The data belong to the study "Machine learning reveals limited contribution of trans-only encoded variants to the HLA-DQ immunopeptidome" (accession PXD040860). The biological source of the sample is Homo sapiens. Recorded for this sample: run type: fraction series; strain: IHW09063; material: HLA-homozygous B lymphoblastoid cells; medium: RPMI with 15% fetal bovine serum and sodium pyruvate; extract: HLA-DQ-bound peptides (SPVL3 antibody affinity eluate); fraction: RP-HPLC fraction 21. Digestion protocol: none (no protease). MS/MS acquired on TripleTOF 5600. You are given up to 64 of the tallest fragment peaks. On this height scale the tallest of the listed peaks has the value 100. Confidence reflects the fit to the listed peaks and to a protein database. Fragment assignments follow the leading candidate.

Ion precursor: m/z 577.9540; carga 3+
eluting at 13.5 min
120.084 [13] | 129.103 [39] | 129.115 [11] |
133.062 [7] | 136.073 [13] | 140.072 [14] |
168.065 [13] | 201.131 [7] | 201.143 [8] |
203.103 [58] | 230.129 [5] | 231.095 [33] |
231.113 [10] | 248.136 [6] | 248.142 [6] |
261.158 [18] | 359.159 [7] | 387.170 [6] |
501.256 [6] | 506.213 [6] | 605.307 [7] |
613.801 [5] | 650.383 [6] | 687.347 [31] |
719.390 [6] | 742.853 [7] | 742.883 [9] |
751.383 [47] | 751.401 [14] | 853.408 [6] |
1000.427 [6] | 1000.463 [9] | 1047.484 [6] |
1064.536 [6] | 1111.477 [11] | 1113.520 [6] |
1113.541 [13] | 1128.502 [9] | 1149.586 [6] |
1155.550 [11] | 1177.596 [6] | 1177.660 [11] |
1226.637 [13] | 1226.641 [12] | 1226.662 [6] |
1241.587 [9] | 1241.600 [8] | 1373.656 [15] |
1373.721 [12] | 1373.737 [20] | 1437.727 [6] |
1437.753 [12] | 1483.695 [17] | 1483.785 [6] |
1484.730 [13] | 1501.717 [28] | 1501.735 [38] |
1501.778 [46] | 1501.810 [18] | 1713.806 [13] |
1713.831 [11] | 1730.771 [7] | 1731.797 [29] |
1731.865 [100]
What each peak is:
* 133.062 = y1
* 261.158 = y2
* 650.383 = y5
* 1155.550 = y9
* 1226.637 = y10
* 613.801 = y10^2
* 1373.656 = y11
* 687.347 = y11^2
* 1501.735 = y12
* 751.383 = y12^2
* 501.256 = y12^3
* 231.095 = b2
* 359.159 = b3
* 506.213 = b4
* 605.307 = y10-NH3^2
* 1437.727 = y12-CH4SO
* 1483.695 = y12-H2O
* 1484.730 = y12-NH3
* 742.853 = y12-NH3^2
* 203.103 = a2
* 129.115 = immonium R
* 136.073 = immonium Y
Putative IDs:
  TEQFASM(+15.99)RDLYIKN (99%)
Formula: C75H118N20O25S | Precursor neutral mass: 1730.840 Da | Residues the ladder does not order: T1-E2, S6-D9, L10-I12